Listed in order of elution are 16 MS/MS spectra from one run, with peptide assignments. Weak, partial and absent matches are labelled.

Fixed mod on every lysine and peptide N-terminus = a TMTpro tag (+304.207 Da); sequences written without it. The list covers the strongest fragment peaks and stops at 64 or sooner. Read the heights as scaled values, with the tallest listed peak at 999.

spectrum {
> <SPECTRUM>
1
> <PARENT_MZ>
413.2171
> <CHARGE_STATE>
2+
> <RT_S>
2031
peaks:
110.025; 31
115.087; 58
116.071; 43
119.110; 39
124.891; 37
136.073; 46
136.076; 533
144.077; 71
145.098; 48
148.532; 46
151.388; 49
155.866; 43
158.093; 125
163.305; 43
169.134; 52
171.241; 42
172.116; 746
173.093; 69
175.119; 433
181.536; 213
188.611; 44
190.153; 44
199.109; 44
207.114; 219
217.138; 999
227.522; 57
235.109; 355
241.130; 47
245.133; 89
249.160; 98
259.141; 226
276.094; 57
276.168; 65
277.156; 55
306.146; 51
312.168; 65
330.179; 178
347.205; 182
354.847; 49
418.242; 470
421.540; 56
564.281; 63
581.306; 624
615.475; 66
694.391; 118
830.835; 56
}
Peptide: unidentified

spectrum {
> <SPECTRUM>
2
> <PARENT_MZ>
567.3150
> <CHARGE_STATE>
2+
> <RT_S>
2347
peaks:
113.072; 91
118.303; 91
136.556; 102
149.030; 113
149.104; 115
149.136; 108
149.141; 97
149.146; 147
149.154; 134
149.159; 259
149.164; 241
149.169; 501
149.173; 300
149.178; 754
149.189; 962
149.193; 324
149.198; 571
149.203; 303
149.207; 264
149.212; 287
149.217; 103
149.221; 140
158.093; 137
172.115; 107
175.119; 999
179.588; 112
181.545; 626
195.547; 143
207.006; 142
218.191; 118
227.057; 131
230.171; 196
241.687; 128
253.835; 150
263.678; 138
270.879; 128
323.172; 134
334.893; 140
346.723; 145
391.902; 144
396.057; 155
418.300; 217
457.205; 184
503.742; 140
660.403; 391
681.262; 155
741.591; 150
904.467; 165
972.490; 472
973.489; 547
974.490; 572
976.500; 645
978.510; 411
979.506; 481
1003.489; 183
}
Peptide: unidentified

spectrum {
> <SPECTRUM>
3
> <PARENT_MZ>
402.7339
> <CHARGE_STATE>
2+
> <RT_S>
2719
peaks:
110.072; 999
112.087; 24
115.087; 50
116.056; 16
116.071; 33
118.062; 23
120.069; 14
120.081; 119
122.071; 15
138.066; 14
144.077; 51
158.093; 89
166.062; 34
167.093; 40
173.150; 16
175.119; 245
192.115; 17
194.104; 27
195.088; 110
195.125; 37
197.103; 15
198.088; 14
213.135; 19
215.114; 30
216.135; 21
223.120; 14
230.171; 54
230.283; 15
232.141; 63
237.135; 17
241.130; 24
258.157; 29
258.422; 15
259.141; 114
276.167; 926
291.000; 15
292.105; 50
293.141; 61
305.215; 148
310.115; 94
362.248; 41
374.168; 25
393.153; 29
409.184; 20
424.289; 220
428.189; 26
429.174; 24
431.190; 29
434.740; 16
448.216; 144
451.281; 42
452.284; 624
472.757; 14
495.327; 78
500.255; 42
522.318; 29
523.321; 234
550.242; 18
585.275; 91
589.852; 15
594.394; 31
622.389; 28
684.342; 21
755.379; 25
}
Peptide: no peptide assigned
A peptide near this m/z would explain some peaks: FAVHGDTR (3+), giving y1 175.119, y2 276.167, y4 448.216, b2 523.321, y5 585.275, b3 622.389, y6 684.342, y7 755.379

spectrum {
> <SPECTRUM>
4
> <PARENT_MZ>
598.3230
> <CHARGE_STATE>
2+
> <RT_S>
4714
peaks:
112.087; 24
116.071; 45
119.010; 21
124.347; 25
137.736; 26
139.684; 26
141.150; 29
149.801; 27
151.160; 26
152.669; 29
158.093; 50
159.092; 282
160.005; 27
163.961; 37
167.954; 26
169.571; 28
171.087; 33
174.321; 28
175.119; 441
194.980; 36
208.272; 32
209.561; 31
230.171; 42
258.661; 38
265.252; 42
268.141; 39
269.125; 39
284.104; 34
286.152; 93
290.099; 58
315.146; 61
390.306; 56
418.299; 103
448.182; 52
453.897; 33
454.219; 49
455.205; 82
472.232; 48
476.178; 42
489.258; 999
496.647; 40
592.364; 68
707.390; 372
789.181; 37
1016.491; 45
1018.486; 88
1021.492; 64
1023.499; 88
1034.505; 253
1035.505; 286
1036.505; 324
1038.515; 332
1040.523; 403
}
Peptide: no peptide assigned

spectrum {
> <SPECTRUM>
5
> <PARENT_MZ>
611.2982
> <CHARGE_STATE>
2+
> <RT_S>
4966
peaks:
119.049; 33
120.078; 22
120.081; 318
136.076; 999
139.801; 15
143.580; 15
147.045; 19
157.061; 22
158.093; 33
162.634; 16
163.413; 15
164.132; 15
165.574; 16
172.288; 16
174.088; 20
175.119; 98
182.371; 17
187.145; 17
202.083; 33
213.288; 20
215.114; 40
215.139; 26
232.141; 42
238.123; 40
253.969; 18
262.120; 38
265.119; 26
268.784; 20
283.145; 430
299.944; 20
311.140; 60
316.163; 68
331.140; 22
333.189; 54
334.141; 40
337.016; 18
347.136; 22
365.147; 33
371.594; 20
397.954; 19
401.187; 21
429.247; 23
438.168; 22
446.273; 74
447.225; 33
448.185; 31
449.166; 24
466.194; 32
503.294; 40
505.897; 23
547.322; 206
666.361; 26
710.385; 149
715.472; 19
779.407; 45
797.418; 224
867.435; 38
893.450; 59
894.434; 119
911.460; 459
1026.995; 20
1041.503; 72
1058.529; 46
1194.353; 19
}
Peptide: unknown

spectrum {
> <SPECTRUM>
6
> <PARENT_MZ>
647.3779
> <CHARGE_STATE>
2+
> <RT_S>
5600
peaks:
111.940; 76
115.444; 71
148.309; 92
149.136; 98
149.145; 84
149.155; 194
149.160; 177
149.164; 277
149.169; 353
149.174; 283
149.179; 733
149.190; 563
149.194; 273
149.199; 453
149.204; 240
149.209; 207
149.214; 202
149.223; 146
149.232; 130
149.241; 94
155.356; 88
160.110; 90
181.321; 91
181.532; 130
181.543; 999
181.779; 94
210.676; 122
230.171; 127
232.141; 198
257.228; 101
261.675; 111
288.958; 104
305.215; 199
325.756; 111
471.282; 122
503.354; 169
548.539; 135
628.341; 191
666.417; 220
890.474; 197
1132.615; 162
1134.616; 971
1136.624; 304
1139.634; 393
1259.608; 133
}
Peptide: VVYPAVEGR
Chance of being right: 0.50
Close rivals: another sequence or form (0.50)
Assignments: {"666.417": "b3", "305.215": "whole tag", "232.141": "y2", "890.474": "y8", "628.341": "y6", "503.354": "b2"}

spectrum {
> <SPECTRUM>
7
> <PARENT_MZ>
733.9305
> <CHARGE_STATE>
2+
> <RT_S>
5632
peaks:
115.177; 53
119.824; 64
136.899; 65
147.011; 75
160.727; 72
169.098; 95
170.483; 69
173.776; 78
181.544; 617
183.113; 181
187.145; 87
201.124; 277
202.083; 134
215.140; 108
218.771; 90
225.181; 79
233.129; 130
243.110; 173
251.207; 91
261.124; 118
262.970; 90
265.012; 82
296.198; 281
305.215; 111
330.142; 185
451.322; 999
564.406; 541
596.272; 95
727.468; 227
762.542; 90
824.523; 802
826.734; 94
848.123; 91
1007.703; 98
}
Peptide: unknown

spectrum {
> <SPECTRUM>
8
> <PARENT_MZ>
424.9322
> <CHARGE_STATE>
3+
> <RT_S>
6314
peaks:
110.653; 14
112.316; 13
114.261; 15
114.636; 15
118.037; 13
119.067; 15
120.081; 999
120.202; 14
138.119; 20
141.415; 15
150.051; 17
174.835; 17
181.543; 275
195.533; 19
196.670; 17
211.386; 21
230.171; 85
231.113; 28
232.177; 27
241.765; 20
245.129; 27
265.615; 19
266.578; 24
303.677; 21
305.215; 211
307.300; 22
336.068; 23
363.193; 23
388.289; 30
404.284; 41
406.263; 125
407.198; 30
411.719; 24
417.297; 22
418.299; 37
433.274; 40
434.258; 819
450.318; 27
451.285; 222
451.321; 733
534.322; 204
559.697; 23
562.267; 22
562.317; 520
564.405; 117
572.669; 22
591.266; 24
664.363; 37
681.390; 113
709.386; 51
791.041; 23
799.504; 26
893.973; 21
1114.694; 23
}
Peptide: no reliable match

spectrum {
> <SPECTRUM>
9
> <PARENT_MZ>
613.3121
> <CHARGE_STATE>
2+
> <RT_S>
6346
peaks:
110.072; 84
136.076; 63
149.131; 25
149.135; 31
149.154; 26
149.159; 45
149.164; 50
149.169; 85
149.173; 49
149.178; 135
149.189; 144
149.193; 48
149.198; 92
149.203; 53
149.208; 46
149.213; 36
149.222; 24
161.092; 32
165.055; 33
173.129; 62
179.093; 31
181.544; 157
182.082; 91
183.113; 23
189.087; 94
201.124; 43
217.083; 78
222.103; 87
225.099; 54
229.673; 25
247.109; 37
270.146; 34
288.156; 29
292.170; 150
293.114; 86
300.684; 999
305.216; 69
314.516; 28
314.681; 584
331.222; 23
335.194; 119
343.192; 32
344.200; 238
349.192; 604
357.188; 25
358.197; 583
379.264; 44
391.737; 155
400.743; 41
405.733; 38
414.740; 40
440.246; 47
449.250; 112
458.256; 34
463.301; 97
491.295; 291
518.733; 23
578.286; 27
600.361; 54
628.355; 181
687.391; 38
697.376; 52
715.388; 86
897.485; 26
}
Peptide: WHSLSEY
Chance of being right: 0.80
Close rivals: another sequence or form (0.20)
Assignments: {"491.295": "b1", "628.355": "b2", "449.250": "b5-H2O++", "463.301": "a1", "182.082": "y1", "715.388": "b3", "293.114": "y2-H2O", "110.072": "imm(H)", "305.216": "whole tag", "136.076": "imm(Y)", "600.361": "a2", "697.376": "b3-H2O", "414.740": "b4++", "405.733": "b4-H2O++", "687.391": "a3", "458.256": "b5++", "897.485": "b5-H2O"}

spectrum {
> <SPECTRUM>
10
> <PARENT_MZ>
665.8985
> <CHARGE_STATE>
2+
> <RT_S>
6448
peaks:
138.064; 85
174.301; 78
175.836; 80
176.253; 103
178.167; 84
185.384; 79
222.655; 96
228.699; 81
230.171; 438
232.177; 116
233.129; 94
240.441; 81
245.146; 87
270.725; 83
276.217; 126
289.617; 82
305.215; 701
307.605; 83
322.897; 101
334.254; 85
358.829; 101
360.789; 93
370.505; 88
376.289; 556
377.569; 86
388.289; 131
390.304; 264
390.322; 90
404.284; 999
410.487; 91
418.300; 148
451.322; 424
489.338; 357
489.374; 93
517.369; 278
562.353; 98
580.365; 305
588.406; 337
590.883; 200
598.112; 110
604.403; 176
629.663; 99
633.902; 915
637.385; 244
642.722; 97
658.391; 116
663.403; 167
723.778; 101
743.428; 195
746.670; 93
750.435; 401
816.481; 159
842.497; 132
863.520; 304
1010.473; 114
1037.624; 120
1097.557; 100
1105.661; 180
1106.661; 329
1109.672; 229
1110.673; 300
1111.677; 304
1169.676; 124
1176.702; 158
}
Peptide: none found

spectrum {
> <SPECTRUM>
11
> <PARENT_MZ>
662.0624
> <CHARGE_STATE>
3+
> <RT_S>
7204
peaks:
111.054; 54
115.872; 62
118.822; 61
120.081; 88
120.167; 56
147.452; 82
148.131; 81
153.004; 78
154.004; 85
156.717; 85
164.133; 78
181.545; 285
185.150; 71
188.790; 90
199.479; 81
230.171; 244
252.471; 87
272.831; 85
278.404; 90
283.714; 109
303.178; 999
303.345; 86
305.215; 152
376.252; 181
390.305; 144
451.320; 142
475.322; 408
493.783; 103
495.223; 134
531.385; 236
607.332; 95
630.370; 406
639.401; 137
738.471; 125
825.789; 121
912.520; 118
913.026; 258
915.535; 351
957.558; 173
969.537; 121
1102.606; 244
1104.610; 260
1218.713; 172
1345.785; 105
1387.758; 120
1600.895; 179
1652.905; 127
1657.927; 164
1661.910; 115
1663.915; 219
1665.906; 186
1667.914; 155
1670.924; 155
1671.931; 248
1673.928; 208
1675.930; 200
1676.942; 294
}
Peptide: AVPREELFVTSK
Chance of being right: 0.85
Close rivals: another sequence or form (0.15)
Modifications: only the fixed ones
Precursor error: +0.2 ppm
Explained intensity: 16%
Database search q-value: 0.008
Assignments: {"475.322": "b2", "376.252": "b1", "305.215": "whole tag", "451.320": "y1", "639.401": "y3", "738.471": "y4", "969.537": "b6-NH3", "1345.785": "b9", "493.783": "b6++", "120.081": "imm(F)"}

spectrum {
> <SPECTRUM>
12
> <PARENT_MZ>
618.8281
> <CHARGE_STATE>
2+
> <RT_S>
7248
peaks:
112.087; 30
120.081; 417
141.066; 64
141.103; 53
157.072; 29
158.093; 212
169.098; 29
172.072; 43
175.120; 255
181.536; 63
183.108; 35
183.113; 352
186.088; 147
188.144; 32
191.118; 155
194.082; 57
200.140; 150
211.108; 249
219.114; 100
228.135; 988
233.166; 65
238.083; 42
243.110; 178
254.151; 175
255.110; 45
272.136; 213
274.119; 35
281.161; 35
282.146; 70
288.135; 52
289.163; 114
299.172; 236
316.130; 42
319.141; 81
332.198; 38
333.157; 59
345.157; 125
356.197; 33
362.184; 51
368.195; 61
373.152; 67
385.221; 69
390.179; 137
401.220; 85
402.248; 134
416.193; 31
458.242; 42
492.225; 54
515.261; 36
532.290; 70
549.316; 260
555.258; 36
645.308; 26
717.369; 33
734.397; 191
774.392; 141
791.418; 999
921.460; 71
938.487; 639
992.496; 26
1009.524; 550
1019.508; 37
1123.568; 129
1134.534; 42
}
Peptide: no peptide assigned

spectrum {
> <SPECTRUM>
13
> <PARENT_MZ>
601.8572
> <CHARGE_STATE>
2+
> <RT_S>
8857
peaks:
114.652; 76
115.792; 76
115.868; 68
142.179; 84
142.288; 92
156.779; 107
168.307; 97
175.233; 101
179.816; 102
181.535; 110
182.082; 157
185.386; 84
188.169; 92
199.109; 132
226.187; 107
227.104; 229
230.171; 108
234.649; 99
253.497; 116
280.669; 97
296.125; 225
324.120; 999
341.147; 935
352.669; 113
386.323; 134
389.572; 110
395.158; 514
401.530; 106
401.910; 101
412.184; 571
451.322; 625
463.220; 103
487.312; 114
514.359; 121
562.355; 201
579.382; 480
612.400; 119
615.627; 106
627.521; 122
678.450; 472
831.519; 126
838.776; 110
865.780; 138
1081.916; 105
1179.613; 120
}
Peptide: none found

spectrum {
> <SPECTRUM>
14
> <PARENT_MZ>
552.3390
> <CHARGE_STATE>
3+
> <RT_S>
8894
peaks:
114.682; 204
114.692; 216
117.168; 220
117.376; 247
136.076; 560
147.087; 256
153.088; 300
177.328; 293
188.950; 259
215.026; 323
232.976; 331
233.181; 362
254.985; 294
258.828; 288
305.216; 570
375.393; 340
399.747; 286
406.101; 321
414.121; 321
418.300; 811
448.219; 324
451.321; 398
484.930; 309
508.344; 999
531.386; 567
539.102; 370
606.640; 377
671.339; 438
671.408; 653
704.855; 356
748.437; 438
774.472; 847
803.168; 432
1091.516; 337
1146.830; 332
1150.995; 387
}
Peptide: ILQDPIYGK
Chance of being right: 0.95
Modifications: only the fixed ones
Precursor error: +0.0 ppm
Explained intensity: 38%
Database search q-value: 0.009
Protein match: Vacuolar protein sorting-associated protein 8 homolog (Vps8, Q0P5W1)
Assignments: {"508.344": "y2", "774.472": "b4", "418.300": "b1", "671.408": "y3", "305.216": "whole tag", "531.386": "b2", "136.076": "imm(Y)", "451.321": "y1"}

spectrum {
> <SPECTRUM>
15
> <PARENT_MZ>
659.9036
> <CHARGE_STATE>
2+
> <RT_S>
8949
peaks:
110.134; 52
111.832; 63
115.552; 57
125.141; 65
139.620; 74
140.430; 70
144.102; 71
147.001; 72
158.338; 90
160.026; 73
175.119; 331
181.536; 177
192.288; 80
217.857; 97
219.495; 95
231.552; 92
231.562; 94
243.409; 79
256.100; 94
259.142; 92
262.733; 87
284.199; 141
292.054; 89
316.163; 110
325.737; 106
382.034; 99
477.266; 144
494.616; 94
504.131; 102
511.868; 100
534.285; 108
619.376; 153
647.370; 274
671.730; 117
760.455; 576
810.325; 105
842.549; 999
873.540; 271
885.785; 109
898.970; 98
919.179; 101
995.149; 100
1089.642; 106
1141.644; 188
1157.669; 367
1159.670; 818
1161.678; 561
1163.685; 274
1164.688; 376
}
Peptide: GDGLLLLGTR
Chance of being right: 0.85
Close rivals: another sequence or form (0.15)
Modifications: only the fixed ones
Precursor error: -1.1 ppm
Explained intensity: 37%
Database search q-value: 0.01
Protein match: Potassium voltage-gated channel subfamily KQT member 5 (Kcnq5, Q9JK45)
Assignments: {"842.549": "y8", "760.455": "b5", "175.119": "y1", "647.370": "b4", "873.540": "b6", "619.376": "a4", "477.266": "b2", "284.199": "internal-GLL", "316.163": "y3-NH3", "534.285": "b3", "259.142": "y2-NH3"}

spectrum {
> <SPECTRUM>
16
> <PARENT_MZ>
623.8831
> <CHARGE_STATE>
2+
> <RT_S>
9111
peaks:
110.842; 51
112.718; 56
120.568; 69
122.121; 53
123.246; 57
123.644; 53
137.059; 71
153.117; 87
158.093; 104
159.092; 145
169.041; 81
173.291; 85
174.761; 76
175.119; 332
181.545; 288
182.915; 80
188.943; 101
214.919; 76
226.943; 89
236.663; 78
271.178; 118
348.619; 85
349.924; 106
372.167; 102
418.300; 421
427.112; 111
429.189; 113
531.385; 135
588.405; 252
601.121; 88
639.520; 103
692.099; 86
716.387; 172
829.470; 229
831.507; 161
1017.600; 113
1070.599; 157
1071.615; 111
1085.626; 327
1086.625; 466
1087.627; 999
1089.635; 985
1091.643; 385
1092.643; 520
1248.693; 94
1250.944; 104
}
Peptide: LIGWGQIR
Chance of being right: 0.75
Close rivals: another sequence or form (0.25)
Assignments: {"418.300": "b1", "175.119": "y1", "588.405": "b3", "829.470": "y7", "716.387": "y6", "831.507": "b5", "159.092": "imm(W)", "531.385": "b2", "271.178": "y2-NH3", "429.189": "internal-GWGQ", "158.093": "y1-NH3", "372.167": "internal-WGQ"}

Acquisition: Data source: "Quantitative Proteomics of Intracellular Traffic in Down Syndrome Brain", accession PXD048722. Sample origin: Mus musculus. Sample conditions: strain: Ts65Dn x B6C3F1 offspring; material: cerebral cortex synaptic fraction; extract: Triton-insoluble synaptic fraction. The peptides result from digestion with trypsin. Note that the instrument was Orbitrap Fusion.